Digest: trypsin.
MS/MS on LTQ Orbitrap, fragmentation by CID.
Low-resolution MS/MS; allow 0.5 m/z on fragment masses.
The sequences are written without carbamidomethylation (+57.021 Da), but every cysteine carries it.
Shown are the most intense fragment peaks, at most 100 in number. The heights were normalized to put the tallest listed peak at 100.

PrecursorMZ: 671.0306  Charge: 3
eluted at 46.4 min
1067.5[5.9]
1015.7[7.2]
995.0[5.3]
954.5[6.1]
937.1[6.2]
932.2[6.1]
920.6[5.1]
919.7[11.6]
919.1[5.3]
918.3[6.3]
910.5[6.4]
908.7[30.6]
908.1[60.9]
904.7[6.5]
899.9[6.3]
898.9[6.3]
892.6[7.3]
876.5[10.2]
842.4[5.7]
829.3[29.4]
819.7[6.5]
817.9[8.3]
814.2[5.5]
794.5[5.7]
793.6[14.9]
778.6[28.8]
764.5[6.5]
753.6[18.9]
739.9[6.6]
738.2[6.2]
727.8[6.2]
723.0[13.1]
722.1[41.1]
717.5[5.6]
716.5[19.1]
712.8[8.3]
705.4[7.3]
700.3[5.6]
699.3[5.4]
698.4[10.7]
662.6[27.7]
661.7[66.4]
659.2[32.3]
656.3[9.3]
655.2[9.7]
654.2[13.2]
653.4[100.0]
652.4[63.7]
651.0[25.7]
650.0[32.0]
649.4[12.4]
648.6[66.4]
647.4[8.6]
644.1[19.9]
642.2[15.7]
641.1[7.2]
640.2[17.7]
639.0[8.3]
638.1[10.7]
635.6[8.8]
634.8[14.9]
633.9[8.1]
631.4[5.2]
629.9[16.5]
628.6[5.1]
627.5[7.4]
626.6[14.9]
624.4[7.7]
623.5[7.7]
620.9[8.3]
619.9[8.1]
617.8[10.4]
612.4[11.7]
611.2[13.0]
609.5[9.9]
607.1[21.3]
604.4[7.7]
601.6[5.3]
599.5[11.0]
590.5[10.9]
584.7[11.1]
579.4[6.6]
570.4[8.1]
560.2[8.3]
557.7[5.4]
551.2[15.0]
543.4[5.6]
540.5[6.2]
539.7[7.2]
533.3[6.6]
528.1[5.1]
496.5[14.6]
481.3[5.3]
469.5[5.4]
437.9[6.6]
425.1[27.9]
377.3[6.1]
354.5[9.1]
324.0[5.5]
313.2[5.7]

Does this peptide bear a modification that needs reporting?
Yes, the peptide has oxidation on M10.

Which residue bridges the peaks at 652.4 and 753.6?
The gap amounts to 101.2; the matching residue is threonine (T) at residue mass 101.0.

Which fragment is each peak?
ion	m/z
y(4)	496.5
y(6) +GV	652.4
y(7) +T	753.6
y(12)^2+	648.6
y(13)^2+ +F	722.1
y(14)^2+ +I	778.6
y(15)^2+ +T	829.3
y(17)^2+ +GT	908.1
b(7)	716.5
b(12)^2+	629.9
b(7)-H2O	698.4
b(7)-H2O iso1	699.3
b(7) iso1	717.5

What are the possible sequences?
PVGTTIFPGM[+15.9949]QLTGVAIHR
Match confidence: very strong

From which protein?
dolichyl-diphosphooligosaccharide--protein glycotransferase (Tb05.28F8.500, Q57W35), residues 118 to 136 (not unique: other genes encoding it, 2).

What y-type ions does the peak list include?
y4, y6, y7, y12, y13, y14, y15 and y17.